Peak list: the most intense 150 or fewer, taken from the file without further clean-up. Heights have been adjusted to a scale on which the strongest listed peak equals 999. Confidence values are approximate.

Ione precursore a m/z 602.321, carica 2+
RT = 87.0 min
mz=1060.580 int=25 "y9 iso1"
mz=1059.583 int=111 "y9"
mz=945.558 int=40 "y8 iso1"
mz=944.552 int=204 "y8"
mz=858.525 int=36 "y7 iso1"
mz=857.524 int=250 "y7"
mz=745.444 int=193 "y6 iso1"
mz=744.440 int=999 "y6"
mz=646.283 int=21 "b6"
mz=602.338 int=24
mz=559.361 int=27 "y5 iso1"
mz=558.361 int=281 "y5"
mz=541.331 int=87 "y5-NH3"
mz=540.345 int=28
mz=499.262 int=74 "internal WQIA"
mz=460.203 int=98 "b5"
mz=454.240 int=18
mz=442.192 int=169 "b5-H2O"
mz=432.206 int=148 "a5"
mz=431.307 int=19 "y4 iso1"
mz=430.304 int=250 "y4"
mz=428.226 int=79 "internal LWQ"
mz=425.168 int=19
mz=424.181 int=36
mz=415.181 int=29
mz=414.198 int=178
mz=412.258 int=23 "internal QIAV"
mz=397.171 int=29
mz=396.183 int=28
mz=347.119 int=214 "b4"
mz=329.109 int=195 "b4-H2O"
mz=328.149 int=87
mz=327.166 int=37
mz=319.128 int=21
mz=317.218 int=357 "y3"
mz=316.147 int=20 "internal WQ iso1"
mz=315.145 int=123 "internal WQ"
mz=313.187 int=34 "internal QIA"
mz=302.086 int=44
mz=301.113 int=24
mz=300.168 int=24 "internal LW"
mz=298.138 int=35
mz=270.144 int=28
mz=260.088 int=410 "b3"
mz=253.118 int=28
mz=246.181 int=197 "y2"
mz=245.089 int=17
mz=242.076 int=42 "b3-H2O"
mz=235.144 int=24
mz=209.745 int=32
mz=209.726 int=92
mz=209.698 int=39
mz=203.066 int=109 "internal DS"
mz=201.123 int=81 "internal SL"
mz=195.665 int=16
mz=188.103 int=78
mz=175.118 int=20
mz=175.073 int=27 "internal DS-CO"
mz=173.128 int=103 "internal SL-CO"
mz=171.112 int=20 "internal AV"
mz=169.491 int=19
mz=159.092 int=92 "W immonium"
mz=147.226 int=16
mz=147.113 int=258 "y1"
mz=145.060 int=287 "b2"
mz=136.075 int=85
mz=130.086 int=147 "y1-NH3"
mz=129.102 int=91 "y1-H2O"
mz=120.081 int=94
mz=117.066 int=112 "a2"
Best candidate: SGDSLWQIAVK
Reliability: almost certain, 99%
Calculated monoisotopic mass: 1202.6295 Da; Share of listed intensity explained: 83%; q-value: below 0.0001; Protein match: Peptidoglycan hydrolase (BSQ49_00575, A0A3Q8C8C3); Species: Liquorilactobacillus hordei; Precursor neutral mass: 1202.627 Da; Stretches of unproven order: S1-G2

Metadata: Sample conditions: organism: Liquorilactobacillus hordei; strain: TMW 1.1822; material: whole culture cells; treatment: none (single culture); time: 10 hour; medium: water kefir medium. Proteolytic enzyme: trypsin. Instrument: Q Exactive HF (fragmentation by HCD).